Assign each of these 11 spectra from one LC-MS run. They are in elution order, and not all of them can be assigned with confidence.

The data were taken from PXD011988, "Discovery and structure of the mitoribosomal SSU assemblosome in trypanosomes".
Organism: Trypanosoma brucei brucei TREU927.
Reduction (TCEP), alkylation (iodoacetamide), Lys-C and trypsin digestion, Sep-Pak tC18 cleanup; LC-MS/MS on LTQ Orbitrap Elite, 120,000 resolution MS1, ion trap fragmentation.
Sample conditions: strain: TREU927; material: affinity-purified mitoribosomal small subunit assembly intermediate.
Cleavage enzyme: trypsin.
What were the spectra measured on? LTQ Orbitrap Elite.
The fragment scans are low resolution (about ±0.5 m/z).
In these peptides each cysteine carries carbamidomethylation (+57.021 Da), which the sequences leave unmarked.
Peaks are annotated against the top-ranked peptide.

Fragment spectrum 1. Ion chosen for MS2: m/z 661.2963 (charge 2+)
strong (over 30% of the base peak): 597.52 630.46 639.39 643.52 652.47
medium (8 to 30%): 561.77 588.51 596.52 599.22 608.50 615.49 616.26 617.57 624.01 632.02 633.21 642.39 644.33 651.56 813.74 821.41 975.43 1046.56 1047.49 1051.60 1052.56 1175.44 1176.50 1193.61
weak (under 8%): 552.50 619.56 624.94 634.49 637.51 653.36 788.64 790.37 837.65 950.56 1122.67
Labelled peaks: nothing assigned
Hits: unidentified

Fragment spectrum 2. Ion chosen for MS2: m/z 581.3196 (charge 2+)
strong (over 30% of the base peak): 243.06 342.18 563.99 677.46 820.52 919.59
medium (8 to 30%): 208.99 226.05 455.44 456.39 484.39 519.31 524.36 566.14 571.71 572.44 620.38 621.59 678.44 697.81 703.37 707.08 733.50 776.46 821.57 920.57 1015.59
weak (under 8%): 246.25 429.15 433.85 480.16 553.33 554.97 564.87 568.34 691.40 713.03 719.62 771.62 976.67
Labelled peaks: 246.25 is y2 +VK, 620.38 is y5 +MQD, 677.46 is y6 +G, 776.46 is y7 +V, 976.67 is y9 +SL, 524.36 is y10²⁺ +A, 484.39 is b5, 571.71 is precursor-H2O²⁺, 678.44 is y6 13C
Hits:
#1 LASLVGMQDVK with an M+1 precursor	80%
#2 LEKLISCGNK	5%
Another sequence also explains some of the peaks.

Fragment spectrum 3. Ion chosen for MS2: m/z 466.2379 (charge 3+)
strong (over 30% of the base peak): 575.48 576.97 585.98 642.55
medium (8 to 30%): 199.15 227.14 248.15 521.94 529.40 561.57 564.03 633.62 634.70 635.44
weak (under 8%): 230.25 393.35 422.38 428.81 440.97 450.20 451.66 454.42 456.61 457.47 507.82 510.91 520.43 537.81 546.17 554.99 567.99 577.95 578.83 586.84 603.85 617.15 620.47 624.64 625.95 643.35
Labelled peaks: 248.15 is y2 +TK, 585.98 is y10²⁺, 642.55 is y11²⁺ +L, 227.14 is b2 +LL, 575.48 is b10²⁺, 576.97 is y10-H2O²⁺, 633.62 is y11-H2O²⁺, 199.15 is a2, 529.40 is y9²⁺ or y4
Hits:
#1 LLLDSVLNNETK with a calcium ion in place of two protons (+37.947 Da); the site is not settled	35%
#2 none of these	65%

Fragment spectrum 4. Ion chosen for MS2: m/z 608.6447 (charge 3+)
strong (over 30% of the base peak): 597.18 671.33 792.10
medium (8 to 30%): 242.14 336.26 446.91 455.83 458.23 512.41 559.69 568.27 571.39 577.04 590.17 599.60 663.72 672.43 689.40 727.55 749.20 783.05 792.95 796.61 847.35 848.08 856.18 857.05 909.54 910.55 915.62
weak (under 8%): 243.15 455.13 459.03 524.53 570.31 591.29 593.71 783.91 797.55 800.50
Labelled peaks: nothing assigned
Hits: unknown

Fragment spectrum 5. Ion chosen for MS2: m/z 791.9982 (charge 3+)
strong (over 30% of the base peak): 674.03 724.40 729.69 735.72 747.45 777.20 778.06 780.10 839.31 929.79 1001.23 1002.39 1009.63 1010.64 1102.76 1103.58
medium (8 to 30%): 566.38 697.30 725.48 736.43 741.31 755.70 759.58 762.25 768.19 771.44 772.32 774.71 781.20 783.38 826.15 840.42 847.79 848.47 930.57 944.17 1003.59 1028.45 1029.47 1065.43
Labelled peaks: 724.40 is y5, 839.31 is y6 +D, 1002.39 is y7 +Y, 674.03 is y10²⁺ +TDK, 847.79 is y13²⁺ +NPD[+21.9819], 929.79 is y14²⁺ +Y, 1009.63 is y15²⁺ +C, 1102.76 is y16²⁺ +W, 1028.45 is b8, 768.19 is b12²⁺, 826.15 is b13²⁺ +D, 725.48 is y5 13C, 840.42 is y6 13C, 1029.47 is b8 13C
Hits:
#1 GLWCYNPDTDKYDCFIER plus a sodium ion in place of a proton (+21.982 Da), site not determined	40%
#2 none of these	60%

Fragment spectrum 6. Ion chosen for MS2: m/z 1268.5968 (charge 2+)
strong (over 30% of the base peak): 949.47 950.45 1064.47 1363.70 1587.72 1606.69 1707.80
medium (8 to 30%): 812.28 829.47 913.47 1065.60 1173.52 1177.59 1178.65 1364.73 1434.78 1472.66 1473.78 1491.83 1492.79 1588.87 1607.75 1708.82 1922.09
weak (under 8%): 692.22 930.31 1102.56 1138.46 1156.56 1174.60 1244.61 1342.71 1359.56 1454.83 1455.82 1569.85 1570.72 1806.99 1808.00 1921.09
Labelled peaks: 949.47 is y8, 1064.47 is y9 +D, 1177.59 is y10 +L, 1363.70 is y12 +SV, 1434.78 is y13 +A, 1491.83 is y14 +G, 1606.69 is y15 +N[+0.9840], 1707.80 is y16 +T, 1806.99 is y17 +V, 1921.09 is y18 +N, 829.47 is b7, 930.31 is b8 +T, 1102.56 is b10 +N[+0.9840]G, 1173.52 is b11 +A, 1359.56 is b13 +SV, 1472.66 is b14 +L, 1587.72 is b15 +D, 812.28 is b7-NH3, 913.47 is b8-NH3, 1156.56 is b11-NH3, 1342.71 is b13-NH3, 1454.83 is b14-H2O, 1569.85 is b15-H2O, 1570.72 is b15-NH3, 950.45 is y8 13C, 1065.60 is y9 13C, 1174.60 is b11 13C, 1178.65 is y10 13C, 1364.73 is y12 13C, 1473.78 is b14 13C, 1492.79 is y14 13C, 1588.87 is b15 13C, 1607.75 is y15 13C, 1708.82 is y16 13C, 1808.00 is y17 13C
Hits:
#1 DQQIMNVTN[+0.9840]GASVLDPCGEAFLR	95%
Modifications: deamidation on N9 | Monoisotopic mass: 2535.1734 Da | Precursor error: +2.2 ppm | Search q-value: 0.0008 | Protein: TRUD domain-containing protein (TB927.1.1600, Q4GZ59) | Species: Trypanosoma brucei | Stretches of unproven order: D1-M5, S12-V13, P16-R23

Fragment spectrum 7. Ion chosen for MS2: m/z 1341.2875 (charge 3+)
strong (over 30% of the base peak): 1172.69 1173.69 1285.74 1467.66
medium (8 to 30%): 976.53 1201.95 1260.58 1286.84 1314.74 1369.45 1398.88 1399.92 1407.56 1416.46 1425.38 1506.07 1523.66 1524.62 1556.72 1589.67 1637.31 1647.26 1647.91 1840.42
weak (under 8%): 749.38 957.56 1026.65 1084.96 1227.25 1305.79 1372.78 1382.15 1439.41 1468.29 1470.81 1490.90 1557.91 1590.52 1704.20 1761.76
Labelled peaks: 749.38 is y6, 976.53 is y8 +NL, 1172.69 is y10 +PV, 1285.74 is y11 +L, 1398.88 is y12 +L, 1556.72 is y14 +SA, 1201.95 is y23²⁺, 1382.15 is y26²⁺ +DED, 1439.41 is y27²⁺ +D, 1467.66 is y28²⁺ +G, 1524.62 is y29²⁺ +L, 1589.67 is y30²⁺ +M, 1647.26 is y31²⁺ +D, 1704.20 is y32²⁺ +L, 1840.42 is y34²⁺ +SW, 1227.25 is y34³⁺, 1260.58 is b12, 1369.45 is b27²⁺, 1523.66 is b30²⁺ +LPV, 1637.31 is b32²⁺ +NL, 1372.78 is y26-H2O²⁺, 957.56 is b9-H2O, 1173.69 is y10 13C, 1286.84 is y11 13C, 1399.92 is y12 13C, 1557.91 is y14 13C
Hits:
#1 EGGVSWLDMLGDDEDSGKN[+0.9840]SEGSVSALLPVNLTENEEK	65%
#2 none of these	35%

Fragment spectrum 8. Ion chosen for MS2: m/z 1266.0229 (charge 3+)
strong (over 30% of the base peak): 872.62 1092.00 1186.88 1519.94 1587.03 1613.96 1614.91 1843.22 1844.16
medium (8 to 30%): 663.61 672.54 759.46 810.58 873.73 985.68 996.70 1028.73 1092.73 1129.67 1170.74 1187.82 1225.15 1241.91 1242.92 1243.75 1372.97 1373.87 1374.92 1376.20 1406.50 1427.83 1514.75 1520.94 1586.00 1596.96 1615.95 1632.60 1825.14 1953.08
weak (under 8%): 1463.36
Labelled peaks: 1028.73 is y10, 1129.67 is y11 +T, 1186.88 is y12 +G, 1372.97 is y13 +W, 1519.94 is y14 +F, 1843.22 is y17 +PLL, 1092.00 is y20²⁺ +PNK, 759.46 is b6, 985.68 is b8 +LL, 1170.74 is b10 +GQ, 1241.91 is b11 +A, 1427.83 is b12 +W, 1613.96 is b14 +SV, 1953.08 is b17 +PNK, 1596.96 is b14-NH3, 1586.00 is a14, 872.62 is y8 or b7, 1825.14 is b16 or y17-H2O, 1187.82 is y12 13C, 1242.92 is b11 13C, 1373.87 is y13 13C, 1520.94 is y14 13C, 1614.91 is b14 13C, 1844.16 is y17 13C
Hits:
#1 RTFQPELLGQAWSVPNKPLLFWGTGVSAVQQALR with an M+1 precursor	80%
#2 none of these	20%

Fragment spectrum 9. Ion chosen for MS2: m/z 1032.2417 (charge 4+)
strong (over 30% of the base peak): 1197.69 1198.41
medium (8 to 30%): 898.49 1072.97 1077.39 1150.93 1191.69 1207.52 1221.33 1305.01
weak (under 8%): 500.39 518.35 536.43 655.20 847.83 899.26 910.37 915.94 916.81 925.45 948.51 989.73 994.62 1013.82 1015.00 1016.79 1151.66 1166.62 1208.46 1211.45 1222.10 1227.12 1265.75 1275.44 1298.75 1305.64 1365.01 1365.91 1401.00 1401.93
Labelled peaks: 1077.39 is y19²⁺, 1150.93 is y20²⁺ +F, 1401.00 is y25²⁺, 1072.97 is y29³⁺, 1197.69 is y32³⁺ +PNY, 1221.33 is y33³⁺ +A, 1305.01 is y35³⁺ +SY, 536.43 is b5, 910.37 is b8 +PNY, 1198.41 is y21-H2O²⁺, 1191.69 is y32-H2O³⁺, 518.35 is b5-H2O, 1207.52 is y21²⁺ or b11-H2O
Hits:
#1 TLSYAPNYDLSTADTVIFSN[+0.9840]MVLEELHHVDEASATDR	50%
#2 TLSYAPNYDLSTADTVIFSNMVLEELHHVDEASATDR with an M+1 precursor	35%
The 1 Da shift has two readings: isotope or deamidation.
Protein: Uncharacterized protein (Tb05.6E7.850, Q57U79) | Species: Trypanosoma brucei

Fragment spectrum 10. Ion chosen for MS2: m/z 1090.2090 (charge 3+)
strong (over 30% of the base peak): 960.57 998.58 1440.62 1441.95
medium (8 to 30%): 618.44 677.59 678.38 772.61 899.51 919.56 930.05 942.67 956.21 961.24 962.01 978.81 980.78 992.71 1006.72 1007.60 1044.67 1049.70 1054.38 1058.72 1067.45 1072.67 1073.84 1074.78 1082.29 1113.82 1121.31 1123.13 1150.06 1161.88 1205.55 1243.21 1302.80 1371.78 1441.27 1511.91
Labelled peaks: 677.59 is y6, 919.56 is y8 +EI, 1006.72 is y9 +S, 1511.91 is y14, 980.78 is y18²⁺, 1205.55 is y22²⁺, 960.57 is y26³⁺, 998.58 is y27³⁺ +L, 1044.67 is b9, 772.61 is y7-H2O, 1440.62 is y26²⁺ or y13, 1007.60 is y9 13C
Hits:
#1 YLLPEDEAIQHDLVVAAYSLSEIATSENR, carrying a sodium ion in place of a proton (+21.982 Da) at an undetermined site	40%
#2 none of these	60%

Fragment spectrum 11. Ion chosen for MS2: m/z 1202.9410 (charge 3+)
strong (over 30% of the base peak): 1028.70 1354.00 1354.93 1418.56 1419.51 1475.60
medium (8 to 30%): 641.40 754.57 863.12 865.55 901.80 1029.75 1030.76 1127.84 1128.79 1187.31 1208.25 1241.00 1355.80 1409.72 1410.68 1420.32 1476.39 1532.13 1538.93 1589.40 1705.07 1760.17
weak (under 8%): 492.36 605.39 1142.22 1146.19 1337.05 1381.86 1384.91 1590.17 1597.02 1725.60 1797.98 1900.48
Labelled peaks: 1028.70 is y9, 1127.84 is y10 +V, 1538.93 is y14, 1354.00 is y25²⁺, 1418.56 is y26²⁺ +E, 901.80 is b8, 1241.00 is b23²⁺, 641.40 is b6-H2O, 754.57 is b7-H2O, 1029.75 is y9 13C, 1128.79 is y10 13C
Hits:
#1 TTDLDLIEPVIDFMADSLGPTNVVPADVLQMVR plus a sodium ion in place of a proton (+21.982 Da), site not determined	40%
#2 none of these	60%